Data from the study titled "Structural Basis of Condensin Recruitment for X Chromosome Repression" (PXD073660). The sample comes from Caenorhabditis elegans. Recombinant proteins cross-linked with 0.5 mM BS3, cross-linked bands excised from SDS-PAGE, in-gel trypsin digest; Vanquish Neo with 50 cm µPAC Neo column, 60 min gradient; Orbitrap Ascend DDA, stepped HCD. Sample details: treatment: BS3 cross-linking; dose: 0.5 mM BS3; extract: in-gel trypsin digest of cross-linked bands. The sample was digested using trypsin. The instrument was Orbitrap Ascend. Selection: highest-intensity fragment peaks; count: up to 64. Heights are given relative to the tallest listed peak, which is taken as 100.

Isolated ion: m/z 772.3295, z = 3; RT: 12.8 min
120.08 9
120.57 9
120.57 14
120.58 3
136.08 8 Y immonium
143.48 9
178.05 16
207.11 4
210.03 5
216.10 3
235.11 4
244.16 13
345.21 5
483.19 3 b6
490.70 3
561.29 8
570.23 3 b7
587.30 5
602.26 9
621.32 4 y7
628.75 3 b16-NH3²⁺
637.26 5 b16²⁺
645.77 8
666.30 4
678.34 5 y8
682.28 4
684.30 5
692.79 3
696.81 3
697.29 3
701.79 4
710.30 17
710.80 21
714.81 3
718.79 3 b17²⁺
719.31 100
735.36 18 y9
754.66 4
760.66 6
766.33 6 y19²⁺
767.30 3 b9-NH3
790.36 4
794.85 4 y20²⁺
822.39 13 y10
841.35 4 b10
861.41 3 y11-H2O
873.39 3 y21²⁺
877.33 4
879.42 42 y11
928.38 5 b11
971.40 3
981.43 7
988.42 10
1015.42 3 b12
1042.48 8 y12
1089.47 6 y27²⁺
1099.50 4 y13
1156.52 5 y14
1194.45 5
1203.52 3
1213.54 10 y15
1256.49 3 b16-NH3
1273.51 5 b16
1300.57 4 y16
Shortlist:
#1 HSSGGGSR[Deamidated]GGSSSGGGYGSGGGGSSSVK [90%]
Mods: citrullination on R8 | Chemical formula: C88H139N33O41 | Backbone bonds with an ion: 17 of 27 | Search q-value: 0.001 | Stretches of unproven order: S2-G6, G22-K28